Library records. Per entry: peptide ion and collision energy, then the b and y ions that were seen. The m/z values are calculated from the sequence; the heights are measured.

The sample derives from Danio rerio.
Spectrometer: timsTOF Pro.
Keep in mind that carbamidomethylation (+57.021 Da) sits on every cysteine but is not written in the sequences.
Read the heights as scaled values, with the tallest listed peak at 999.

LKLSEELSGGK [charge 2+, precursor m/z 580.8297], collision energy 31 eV
348.19 999 y4
355.27 571 b3
461.27 224 y5
571.34 449 b5
590.31 968 y6
719.36 479 y7
806.39 795 y8
919.47 387 y9
957.53 265 b9
1047.57 92 y10

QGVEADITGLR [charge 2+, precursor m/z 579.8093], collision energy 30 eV
285.16 277 b3
345.22 530 y3
446.27 759 y4
485.24 108 b5
559.36 361 y5
674.38 999 y6
745.42 879 y7
874.46 614 y8
973.53 108 y9

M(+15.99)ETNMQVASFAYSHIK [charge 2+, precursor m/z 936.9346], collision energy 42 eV
260.20 135 y2
277.09 554 b2
378.13 554 b3
397.26 149 y3
484.29 567 y4
492.18 810 b4
623.22 959 b5
647.35 472 y5
718.39 594 y6
751.27 999 b6
850.34 797 b7
865.46 661 y7
921.38 904 b8
952.49 419 y8
1008.41 135 b9
1023.53 891 y9
1122.59 135 y10
1155.48 135 b10
1226.52 122 b11
1250.65 243 y11
1381.69 446 y12

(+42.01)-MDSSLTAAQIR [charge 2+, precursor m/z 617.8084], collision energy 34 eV
288.20 74 y2
289.09 182 b2
376.12 89 b3
416.26 99 y3
463.15 61 b4
487.30 323 y4
558.34 493 y5
576.23 59 b5
659.38 999 y6
677.28 72 b6
748.32 39 b7
772.47 365 y7
819.36 77 b8
859.50 247 y8
946.53 113 y9
1061.56 39 y10

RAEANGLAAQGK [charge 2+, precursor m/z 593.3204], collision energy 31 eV
204.13 245 y2
332.19 532 y3
357.19 539 b3
403.23 568 y4
428.23 688 b4
474.27 299 y5
542.27 299 b5
587.35 150 y6
599.29 999 b6
644.37 215 y7
712.37 431 b7
758.42 78 y8
783.41 808 b8
829.45 138 y9
854.45 939 b9
958.50 132 y10
982.51 269 b10
1029.53 287 y11
1039.53 215 b11

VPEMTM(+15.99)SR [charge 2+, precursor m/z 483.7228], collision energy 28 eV
262.15 143 y2
326.17 151 b3
409.19 74 y3
457.21 72 b4
510.23 431 y4
641.27 440 y5
770.32 999 y6
867.37 69 y7

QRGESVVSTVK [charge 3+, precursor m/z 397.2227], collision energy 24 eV
246.18 129 y2
279.64 292 b5²⁺
285.17 201 b2
342.19 135 b3
347.23 261 y3
422.22 141 b8²⁺
434.26 999 y4
471.23 236 b4
522.28 31 b10²⁺
531.30 166 y10²⁺
533.33 641 y5
558.26 358 b5
632.40 85 y6
657.33 251 b6
719.43 198 y7
756.40 107 b7